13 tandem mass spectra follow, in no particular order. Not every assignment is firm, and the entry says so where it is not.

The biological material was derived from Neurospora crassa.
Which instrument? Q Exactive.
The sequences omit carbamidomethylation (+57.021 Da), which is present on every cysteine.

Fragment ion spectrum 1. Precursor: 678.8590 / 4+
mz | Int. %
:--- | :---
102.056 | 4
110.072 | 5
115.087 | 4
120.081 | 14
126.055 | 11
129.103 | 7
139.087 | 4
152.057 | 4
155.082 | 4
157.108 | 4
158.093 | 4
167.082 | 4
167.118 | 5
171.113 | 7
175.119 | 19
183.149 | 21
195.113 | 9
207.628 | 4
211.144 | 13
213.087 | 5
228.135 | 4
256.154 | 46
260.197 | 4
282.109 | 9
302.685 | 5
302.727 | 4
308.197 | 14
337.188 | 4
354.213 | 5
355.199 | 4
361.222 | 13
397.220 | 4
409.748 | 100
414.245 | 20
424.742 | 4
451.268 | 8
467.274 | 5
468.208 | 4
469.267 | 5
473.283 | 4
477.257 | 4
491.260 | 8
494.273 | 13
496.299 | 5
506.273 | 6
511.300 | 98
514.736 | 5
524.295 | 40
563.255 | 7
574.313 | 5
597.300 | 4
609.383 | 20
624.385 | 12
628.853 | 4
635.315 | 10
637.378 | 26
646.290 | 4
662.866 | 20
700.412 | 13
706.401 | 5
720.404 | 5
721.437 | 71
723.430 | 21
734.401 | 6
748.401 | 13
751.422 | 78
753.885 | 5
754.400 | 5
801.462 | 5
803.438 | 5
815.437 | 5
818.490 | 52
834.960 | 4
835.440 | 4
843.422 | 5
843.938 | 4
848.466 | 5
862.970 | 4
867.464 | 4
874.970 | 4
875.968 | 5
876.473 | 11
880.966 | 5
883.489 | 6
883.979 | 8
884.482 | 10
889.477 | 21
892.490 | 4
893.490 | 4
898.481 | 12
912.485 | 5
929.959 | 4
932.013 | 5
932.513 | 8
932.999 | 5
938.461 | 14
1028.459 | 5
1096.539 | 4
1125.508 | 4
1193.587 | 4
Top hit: none found

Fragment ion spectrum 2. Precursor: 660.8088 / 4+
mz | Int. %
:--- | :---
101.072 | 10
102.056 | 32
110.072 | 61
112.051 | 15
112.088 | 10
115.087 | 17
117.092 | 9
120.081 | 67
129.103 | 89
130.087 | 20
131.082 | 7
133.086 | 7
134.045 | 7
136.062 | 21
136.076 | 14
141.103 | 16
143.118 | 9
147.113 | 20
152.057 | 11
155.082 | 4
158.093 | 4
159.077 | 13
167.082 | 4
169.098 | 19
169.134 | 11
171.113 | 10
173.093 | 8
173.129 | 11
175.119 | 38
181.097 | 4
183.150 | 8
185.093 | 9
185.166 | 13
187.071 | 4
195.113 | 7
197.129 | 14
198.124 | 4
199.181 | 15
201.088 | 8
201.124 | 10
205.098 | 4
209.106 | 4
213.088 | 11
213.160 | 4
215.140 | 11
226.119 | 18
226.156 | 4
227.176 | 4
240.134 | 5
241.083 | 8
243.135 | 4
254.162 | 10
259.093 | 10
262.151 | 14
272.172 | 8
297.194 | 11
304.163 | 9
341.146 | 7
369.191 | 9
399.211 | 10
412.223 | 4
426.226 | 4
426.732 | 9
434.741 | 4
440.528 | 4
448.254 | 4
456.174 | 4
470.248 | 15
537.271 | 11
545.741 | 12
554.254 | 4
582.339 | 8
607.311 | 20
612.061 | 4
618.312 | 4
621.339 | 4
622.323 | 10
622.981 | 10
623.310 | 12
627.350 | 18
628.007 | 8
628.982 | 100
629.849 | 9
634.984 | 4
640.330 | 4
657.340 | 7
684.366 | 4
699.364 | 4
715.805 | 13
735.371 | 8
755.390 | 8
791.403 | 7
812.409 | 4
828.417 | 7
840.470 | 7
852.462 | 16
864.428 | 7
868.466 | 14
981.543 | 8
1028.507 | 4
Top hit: SLSRQNS(+79.97)LLLEPDQDEQHAHSR - 60%; or SLS(+79.97)RQNSLLLEPDQDEQHAHSR - 25%; or S(+79.97)LSRQNSLLLEPDQDEQHAHSR - 10%
Identified fragments (best match): immonium Q (101.072), immonium E (102.056), immonium H (110.072), immonium R-NH3 (112.088), y1-NH3 (158.093), a2 (173.129), y1 (175.119), b2 (201.124), y2 (262.151), y5++ (304.163), int. PDQ (341.146), y3 (399.211), b8-H3PO4++ (434.741), y11+++ (440.528), int. PDQD (456.174), y4 (470.248), y9-NH3++ (545.741), y9++ (554.254), y5 (607.311), y12-H2O++ (715.805), y6 (735.371), b7-H3PO4 (755.390), y7 (864.428), b8-H3PO4 (868.466), b9-H3PO4 (981.543)

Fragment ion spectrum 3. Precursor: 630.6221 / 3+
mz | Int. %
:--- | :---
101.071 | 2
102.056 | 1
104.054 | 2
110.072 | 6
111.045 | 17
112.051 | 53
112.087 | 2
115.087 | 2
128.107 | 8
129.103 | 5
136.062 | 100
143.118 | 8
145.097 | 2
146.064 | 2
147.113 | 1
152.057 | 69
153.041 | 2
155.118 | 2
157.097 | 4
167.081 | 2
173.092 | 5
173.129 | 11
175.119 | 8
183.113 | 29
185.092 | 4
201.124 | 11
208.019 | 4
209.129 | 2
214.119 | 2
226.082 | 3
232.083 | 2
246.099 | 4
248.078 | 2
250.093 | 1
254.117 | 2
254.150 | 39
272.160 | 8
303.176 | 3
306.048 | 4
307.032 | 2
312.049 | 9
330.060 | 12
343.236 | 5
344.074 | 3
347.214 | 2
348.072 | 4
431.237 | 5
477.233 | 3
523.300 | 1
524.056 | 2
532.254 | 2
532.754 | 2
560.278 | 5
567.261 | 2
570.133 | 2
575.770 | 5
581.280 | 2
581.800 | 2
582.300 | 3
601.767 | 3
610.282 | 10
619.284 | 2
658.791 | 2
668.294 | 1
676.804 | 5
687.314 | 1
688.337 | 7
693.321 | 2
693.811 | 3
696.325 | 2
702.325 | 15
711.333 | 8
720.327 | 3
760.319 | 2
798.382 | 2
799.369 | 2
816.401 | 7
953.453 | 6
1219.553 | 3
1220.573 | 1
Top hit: VTAVPSSS(+79.97)QHQQEQQR - 85%; or VTAVPSS(+79.97)SQHQQEQQR - 15%
Bond coverage: 10 of 15
Identified fragments (best match): immonium Q (101.071), immonium E (102.056), immonium H (110.072), immonium R-NH3 (112.087), a2 (173.129), y1 (175.119), b2-H2O (183.113), b2 (201.124), b3-H2O (254.150), b3 (272.160), y2 (303.176), y3 (431.237), y7++ (477.233), y8-H2O++ (532.254), y8-NH3++ (532.754), y4 (560.278), y9-H3PO4++ (575.770), b11++ (601.767), y10-H3PO4++ (619.284), y5 (688.337), y12-H3PO4++ (711.333), y12++ (760.319), y6-H2O (798.382), y6-NH3 (799.369), y6 (816.401), y7 (953.453)

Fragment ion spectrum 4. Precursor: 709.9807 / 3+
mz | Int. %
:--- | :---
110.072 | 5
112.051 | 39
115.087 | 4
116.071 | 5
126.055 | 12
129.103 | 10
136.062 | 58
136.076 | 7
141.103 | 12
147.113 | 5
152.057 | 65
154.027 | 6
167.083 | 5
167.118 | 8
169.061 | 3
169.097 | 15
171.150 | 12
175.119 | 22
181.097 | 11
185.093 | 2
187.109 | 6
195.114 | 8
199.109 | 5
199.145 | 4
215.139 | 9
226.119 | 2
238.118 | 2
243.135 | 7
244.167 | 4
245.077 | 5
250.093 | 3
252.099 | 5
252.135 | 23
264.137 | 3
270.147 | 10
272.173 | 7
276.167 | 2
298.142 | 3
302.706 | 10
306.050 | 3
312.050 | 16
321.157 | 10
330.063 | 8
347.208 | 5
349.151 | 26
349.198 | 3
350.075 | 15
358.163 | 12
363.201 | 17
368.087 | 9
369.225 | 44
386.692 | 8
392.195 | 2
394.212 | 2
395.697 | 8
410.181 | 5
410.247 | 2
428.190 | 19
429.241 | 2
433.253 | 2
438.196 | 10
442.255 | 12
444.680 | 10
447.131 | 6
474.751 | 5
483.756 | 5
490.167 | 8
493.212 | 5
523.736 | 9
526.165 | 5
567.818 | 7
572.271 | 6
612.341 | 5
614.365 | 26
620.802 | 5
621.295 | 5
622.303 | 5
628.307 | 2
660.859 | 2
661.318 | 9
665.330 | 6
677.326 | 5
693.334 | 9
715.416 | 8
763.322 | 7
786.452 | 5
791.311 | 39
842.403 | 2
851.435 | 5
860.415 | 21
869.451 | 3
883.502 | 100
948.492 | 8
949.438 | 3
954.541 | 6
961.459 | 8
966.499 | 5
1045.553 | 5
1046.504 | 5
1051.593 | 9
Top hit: DRSS(+79.97)PPAPPPPPS(+79.97)AGSTPPR - 35%; or DRSS(+79.97)PPAPPPPPSAGS(+79.97)TPPR - 25%; or DRSS(+79.97)PPAPPPPPSAGST(+79.97)PPR - 20%; or DRS(+79.97)SPPAPPPPPS(+79.97)AGSTPPR - 5%
Identified fragments (best match): y1 (175.119), y5-H2O++ (270.147), y2 (272.173), int. PPAP (363.201), y3 (369.225), b8-H3PO4++ (395.697), b4-H3PO4 (428.190), b8++ (444.680), y10-H3PO4++ (474.751), int. PPS(+79.97)AG (490.167), b9++ (493.212), y10++ (523.736), b4 (526.165), y11++ (572.271), y12++ (620.802), y12++ iso1 (621.295), b6-H3PO4 (622.303), precursor-H3PO4+++ (677.326), b7-H3PO4 (693.334), a7 (763.322), b7 (791.311), y9-H3PO4 (851.435), y10-H3PO4 (948.492), y9 (949.438), y11-H3PO4 (1045.553)

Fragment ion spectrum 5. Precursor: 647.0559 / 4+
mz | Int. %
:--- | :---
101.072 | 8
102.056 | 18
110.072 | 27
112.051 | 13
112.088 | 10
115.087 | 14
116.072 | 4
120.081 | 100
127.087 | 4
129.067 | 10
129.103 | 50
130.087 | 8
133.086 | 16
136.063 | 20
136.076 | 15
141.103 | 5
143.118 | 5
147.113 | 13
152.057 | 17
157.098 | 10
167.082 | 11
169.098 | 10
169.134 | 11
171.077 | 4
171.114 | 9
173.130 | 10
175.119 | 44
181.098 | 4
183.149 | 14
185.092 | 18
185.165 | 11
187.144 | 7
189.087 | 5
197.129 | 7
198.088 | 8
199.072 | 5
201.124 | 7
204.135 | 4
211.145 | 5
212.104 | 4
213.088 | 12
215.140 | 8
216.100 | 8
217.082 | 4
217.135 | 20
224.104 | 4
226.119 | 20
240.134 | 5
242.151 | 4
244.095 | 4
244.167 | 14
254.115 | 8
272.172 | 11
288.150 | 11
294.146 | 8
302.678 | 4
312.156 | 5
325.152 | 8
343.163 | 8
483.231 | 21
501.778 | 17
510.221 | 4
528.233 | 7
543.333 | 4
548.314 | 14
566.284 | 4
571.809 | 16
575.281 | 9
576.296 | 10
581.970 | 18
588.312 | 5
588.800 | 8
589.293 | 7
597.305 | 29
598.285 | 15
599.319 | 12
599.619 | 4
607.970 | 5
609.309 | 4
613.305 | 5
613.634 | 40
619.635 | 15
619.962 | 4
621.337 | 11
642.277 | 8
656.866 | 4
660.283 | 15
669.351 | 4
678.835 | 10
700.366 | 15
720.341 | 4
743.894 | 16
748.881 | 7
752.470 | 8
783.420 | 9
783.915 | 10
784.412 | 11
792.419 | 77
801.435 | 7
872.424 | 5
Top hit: unassigned

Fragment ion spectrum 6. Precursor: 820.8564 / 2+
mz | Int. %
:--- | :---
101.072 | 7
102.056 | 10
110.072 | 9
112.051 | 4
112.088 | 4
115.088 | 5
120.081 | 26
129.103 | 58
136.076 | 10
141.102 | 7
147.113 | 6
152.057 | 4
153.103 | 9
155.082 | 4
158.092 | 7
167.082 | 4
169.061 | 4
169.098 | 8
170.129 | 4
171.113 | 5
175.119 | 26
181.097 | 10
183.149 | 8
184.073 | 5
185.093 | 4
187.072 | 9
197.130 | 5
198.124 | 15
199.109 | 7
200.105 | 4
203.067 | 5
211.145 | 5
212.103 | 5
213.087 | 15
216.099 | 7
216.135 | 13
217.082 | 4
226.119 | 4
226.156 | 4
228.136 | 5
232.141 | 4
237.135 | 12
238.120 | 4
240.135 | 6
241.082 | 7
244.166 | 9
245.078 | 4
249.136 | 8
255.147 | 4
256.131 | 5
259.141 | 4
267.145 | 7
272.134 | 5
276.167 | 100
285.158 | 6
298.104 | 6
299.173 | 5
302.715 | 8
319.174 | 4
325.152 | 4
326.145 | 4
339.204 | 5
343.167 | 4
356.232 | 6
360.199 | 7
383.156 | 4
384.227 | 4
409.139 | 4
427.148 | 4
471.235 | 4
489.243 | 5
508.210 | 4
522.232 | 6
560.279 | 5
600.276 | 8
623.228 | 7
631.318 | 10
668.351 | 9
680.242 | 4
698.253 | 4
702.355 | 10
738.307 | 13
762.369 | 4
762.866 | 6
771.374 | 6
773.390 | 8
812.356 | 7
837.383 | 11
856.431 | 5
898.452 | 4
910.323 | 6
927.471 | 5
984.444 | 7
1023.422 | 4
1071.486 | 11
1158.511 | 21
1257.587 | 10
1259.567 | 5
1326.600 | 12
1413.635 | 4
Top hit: no peptide assigned

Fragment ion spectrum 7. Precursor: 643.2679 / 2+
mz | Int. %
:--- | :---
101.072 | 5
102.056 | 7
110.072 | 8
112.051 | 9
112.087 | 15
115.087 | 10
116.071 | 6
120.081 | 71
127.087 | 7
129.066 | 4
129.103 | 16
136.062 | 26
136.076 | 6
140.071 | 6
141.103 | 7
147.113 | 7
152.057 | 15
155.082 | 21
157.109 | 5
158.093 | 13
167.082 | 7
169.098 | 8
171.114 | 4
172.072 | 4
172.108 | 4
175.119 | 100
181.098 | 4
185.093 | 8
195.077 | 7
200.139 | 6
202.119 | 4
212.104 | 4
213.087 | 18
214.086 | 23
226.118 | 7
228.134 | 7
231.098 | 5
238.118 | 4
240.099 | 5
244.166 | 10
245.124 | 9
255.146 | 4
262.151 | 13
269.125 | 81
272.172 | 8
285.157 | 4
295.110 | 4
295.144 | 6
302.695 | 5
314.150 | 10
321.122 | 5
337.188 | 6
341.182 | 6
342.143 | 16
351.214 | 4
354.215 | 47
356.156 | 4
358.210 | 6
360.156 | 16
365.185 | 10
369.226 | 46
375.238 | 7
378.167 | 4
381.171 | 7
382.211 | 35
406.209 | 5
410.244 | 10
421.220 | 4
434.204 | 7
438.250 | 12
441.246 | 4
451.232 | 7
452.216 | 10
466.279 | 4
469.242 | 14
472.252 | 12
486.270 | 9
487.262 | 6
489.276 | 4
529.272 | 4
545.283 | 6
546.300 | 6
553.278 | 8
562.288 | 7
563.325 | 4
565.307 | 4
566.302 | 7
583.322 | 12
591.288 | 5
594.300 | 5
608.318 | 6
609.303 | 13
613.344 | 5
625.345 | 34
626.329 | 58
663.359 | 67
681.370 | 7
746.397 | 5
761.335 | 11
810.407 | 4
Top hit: ETFM(+15.99)PQS(+79.97)PPR - 99%
Bond coverage: 6 of 9
Identified fragments: immonium Q (101.072), a1 (102.056), immonium R-NH3 (112.087), immonium F (120.081), y1-H2O (157.109), y1-NH3 (158.093), y1 (175.119), b2-H2O (213.087), b2 (231.098), y2-NH3 (255.146), y2 (272.172), y3-H2O (351.214), b3-H2O (360.156), y3 (369.226), b3 (378.167), y6++ (381.171), y4-H3PO4 (438.250), y5-H3PO4 (566.302), y6-H3PO4 (663.359), y6 (761.335)

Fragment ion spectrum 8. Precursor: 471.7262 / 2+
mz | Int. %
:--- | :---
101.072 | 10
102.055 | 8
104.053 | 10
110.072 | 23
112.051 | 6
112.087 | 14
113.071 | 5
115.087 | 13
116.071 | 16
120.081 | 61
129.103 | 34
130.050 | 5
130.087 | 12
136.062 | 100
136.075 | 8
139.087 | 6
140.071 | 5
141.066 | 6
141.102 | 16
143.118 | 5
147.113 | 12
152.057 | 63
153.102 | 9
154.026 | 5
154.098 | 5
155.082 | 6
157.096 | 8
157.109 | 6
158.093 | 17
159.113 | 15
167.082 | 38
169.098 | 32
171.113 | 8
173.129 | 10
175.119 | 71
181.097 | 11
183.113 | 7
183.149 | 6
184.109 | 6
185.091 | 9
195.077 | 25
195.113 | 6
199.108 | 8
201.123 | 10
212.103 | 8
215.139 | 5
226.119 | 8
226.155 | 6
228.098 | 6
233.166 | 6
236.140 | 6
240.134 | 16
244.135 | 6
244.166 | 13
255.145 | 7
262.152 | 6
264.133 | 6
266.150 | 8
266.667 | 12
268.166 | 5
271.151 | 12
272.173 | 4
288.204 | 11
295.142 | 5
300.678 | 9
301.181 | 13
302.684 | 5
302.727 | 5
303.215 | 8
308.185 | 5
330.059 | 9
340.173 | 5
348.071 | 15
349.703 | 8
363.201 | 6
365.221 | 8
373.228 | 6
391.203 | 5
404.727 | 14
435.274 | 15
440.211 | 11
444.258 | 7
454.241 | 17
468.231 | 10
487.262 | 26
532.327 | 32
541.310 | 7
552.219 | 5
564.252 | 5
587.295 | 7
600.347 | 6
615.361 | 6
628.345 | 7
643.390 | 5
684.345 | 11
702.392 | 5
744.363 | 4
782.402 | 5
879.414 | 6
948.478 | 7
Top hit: QTT(+79.97)PFLR - 90%; or QT(+79.97)TPFLR - 5%
Bond coverage: 4 of 6
Identified fragments (best match): a1 (101.072), immonium R-NH3 (112.087), immonium F (120.081), y1-H2O (157.109), y1-NH3 (158.093), y1 (175.119), b2-H2O (212.103), y4++ (266.667), y2 (288.204), y5-H3PO4++ (308.185), y3 (435.274), y4 (532.327), y5-H3PO4 (615.361)

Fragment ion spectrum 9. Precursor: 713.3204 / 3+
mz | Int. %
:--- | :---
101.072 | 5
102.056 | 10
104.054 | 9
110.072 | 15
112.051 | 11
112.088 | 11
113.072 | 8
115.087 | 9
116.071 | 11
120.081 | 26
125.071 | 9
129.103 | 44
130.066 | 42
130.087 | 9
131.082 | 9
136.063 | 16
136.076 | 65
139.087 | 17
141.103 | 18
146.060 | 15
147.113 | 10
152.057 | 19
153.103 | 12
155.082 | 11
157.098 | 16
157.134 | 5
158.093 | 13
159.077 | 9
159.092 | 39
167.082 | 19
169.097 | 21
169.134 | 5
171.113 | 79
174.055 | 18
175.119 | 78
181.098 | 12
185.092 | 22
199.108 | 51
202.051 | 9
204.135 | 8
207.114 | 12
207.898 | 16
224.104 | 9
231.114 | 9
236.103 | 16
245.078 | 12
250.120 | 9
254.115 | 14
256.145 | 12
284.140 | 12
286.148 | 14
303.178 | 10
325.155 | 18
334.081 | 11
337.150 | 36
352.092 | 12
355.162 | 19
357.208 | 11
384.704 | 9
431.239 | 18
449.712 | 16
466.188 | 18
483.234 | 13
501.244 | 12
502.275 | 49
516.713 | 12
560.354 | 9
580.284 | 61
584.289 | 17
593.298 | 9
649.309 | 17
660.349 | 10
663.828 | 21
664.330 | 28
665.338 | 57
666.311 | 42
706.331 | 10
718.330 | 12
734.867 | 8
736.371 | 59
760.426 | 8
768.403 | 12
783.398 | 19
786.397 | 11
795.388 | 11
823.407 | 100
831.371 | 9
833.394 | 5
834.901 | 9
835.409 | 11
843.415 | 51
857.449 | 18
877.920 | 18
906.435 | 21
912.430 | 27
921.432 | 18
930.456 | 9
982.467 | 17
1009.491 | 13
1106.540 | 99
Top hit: TPSS(+79.97)PPRNDPWSAYAQQR - 90%; or TPS(+79.97)SPPRNDPWSAYAQQR - 5%
Bond coverage: 11 of 17
Identified fragments (best match): immonium Q (101.072), immonium R-NH3 (112.088), int. SA-CO (131.082), immonium Y (136.076), int. PS-CO (157.098), y1-NH3 (158.093), int. SA (159.077), immonium W (159.092), int. PS-H2O (167.082), a2 (171.113), y1 (175.119), b2-H2O (181.098), int. PS (185.092), b2 (199.108), int. PW-CO (256.145), int. PW (284.140), y2 (303.178), int. PSS(+79.97)-H2O (334.081), int. PSS(+79.97) (352.092), b4-H3PO4 (355.162), y3 (431.239), int. PRND (483.234), y4 (502.275), b9++ (516.713), int. PPRND (580.284), y5 (665.338), y6 (736.371), y7 (823.407), y14-NH3++ (834.901), y14-NH3++ iso1 (835.409), y14++ (843.415), y15-H3PO4++ (877.920), y16-H3PO4++ (921.432), y8 (1009.491), y9 (1106.540)

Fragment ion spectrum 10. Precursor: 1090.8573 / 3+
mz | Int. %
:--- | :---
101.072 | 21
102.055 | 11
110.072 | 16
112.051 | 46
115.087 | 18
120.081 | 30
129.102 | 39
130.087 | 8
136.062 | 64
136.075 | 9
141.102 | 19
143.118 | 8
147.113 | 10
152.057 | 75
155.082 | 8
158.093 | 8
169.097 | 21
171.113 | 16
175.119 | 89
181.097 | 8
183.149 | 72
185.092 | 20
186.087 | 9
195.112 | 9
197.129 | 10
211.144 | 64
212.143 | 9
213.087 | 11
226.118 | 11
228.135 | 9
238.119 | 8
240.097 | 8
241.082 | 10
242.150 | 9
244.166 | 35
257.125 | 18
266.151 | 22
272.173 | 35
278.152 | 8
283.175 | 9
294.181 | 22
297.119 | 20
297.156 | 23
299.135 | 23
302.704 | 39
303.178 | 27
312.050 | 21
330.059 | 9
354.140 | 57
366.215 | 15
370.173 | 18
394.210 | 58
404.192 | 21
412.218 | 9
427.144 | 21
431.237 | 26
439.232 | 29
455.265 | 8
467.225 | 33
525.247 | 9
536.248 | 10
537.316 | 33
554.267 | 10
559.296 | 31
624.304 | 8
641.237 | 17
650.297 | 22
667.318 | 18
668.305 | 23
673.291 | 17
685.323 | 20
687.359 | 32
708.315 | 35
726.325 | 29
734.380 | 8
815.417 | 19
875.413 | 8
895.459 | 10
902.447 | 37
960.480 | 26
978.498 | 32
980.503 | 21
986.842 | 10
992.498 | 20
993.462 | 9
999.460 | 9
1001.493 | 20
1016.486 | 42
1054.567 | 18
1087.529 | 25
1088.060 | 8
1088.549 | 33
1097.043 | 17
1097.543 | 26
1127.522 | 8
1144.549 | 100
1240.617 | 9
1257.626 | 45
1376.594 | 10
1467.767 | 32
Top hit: not identified

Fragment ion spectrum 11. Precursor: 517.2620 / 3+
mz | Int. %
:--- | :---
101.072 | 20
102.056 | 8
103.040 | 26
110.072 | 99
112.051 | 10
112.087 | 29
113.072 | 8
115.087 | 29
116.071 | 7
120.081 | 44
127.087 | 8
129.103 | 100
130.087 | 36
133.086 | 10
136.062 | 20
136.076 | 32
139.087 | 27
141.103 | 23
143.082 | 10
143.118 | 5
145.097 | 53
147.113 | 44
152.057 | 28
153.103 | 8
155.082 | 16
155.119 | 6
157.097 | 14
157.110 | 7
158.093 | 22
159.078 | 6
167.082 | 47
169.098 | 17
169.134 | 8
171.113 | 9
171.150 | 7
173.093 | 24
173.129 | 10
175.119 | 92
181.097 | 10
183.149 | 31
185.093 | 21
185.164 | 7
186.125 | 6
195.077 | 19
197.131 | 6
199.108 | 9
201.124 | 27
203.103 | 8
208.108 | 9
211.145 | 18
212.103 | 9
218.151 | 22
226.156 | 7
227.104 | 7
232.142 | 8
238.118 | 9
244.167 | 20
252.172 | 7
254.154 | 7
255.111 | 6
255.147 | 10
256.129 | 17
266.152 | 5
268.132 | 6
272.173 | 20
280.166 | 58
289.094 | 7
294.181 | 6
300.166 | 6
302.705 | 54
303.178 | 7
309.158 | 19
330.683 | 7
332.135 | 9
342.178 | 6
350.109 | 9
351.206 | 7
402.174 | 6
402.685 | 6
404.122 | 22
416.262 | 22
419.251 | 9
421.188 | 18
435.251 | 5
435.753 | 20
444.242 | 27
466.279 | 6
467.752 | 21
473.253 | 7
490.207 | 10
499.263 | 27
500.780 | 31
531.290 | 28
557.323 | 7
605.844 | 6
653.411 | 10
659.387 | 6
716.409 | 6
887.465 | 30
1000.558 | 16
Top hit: TAS(+79.97)PLLGNGKDIQR - 95%
Bond coverage: 11 of 13
Identified fragments: immonium Q (101.072), immonium R-NH3 (112.087), a2 (145.097), b2-H2O (155.082), y1-H2O (157.110), y1-NH3 (158.093), b2 (173.093), y1 (175.119), y4++ (266.152), int. NGK (300.166), y2 (303.178), int. LGNG (342.178), y3 (416.262), y8++ (444.242), y9++ (500.780), y4 (531.290), y10++ (557.323), y11++ (605.844), y5 (659.387), y6 (716.409), y8 (887.465), y9 (1000.558)

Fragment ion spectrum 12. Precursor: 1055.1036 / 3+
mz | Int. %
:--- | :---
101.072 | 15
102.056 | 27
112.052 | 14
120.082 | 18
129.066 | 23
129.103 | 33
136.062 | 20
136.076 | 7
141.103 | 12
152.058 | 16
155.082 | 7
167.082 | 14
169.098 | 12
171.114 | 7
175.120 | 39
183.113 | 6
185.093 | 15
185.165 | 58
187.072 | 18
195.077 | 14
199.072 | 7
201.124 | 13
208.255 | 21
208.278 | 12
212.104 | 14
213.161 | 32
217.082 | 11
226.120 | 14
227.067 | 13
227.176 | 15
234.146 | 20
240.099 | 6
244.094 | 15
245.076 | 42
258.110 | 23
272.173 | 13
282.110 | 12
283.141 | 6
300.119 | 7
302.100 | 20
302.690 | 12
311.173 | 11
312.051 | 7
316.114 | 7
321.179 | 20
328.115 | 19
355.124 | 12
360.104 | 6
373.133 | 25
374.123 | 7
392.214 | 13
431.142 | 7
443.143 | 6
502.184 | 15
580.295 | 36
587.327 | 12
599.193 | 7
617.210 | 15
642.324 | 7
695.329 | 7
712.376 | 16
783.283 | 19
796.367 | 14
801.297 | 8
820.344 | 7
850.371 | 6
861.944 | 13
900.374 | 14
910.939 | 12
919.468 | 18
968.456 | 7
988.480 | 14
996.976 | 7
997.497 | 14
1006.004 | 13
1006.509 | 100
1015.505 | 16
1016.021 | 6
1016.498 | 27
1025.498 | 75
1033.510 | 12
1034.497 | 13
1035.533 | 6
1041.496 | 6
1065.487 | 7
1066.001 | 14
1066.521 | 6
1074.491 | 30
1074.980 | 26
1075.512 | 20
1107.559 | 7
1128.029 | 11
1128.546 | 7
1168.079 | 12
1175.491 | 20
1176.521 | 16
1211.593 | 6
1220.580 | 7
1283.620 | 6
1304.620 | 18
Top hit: AGEDEDTTVPDDAS(+79.97)IRS(+79.97)HTPLTDSTASSK - 65%; or AGEDEDTTVPDDASIRS(+79.97)HT(+79.97)PLTDSTASSK - 20%; or AGEDEDTTVPDDAS(+79.97)IRSHT(+79.97)PLTDSTASSK - 10%
Identified fragments (best match): a2 (101.072), immonium E (102.056), b2 (129.066), y1-H2O (129.103), y2 (234.146), b3-H2O (240.099), b3 (258.110), int. GED (302.100), y3 (321.179), int. PDD (328.115), b4-H2O (355.124), int. DED (360.104), b4 (373.133), int. EDE (374.123), y4 (392.214), int. GEDE (431.142), b5 (502.184), y6 (580.295), b6-H2O (599.193), b6 (617.210), y7 (695.329), y8 (796.367), b8-H2O (801.297), b9-H2O (900.374), y17-H3PO4++ (910.939), y18-H3PO4++ (968.456), y10 (1006.509), y20-H3PO4++ (1074.491), y20-H3PO4++ iso1 (1074.980), y11 (1107.559), b21-H2O++ (1175.491)

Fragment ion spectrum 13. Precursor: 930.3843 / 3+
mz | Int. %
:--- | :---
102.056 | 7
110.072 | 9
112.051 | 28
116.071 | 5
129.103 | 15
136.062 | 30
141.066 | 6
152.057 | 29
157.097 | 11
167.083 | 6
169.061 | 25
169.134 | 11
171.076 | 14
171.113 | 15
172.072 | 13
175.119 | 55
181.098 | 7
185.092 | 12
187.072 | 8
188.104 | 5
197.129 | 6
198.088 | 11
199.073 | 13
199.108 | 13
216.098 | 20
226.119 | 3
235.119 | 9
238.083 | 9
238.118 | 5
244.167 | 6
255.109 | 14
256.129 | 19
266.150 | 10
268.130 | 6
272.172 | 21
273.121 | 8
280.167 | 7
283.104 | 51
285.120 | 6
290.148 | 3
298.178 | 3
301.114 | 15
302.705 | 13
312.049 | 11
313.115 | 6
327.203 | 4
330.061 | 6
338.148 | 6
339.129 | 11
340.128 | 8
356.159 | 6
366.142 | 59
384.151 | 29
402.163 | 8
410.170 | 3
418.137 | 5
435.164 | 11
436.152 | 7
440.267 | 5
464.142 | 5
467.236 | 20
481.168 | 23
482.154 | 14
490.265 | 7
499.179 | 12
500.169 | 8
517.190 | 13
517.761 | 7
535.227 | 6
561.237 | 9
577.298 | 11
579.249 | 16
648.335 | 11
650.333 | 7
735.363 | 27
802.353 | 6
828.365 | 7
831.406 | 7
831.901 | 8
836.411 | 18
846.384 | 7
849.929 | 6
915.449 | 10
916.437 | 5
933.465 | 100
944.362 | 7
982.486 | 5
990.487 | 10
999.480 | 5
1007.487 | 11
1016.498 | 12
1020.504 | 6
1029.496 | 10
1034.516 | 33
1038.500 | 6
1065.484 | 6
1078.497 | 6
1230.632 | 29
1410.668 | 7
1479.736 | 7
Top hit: no reliable match